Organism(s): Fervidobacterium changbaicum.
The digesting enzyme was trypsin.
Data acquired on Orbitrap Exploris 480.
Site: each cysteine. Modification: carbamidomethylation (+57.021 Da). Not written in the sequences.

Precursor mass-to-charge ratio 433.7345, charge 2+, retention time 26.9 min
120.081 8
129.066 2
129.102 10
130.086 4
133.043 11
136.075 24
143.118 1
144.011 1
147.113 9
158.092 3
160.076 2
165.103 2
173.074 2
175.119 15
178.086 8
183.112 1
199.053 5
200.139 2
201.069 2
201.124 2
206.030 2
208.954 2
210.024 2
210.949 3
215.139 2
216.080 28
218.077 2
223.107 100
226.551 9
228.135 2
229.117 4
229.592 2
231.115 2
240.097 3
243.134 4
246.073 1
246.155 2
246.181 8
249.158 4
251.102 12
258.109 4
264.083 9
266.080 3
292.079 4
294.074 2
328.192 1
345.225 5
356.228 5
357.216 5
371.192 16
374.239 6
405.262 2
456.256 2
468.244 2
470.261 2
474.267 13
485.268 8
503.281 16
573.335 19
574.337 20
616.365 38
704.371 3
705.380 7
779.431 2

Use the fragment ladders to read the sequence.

Precursor record: m/z 433.7345 | charge 2+ | neutral mass 865.454 Da.

y series, read from the C-terminus, starting from water plus a proton (19.018):
y1 147.113: +128.095 = K
y2 246.181: +99.068 = V
y3 374.239: +128.058 = Q
y4 503.281: +129.042 = E
y5 616.365: +113.084 = L/I
y6 779.431: +163.066 = Y
MH+ exceeds the last y ion by 87.03, corresponding to S

Assigned peptide SYIEQVK, theoretical mass 865.455 Da. Note that the steps do not separate L from I.

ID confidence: secure
Explained peaks:
y1+ +K: 147.113
y2+ +V: 246.181
y3+ +Q: 374.239
y4+ +E: 503.281
y5+ +I: 616.365
y6+ +Y: 779.431
b2+ +SY: 251.102
y1-H2O+: 129.102
y1-NH3+: 130.086
y3-H2O+: 356.228
y3-NH3+: 357.216
y4-H2O+: 485.268
a2+: 223.107
internal QV-CO: 200.139
internal IE-CO: 215.139
internal QV: 228.135
internal EQ-H2O: 240.097
internal IE: 243.134
internal EQ: 258.109
internal IEQ: 371.192
internal IEQV: 470.261
immonium Y: 136.075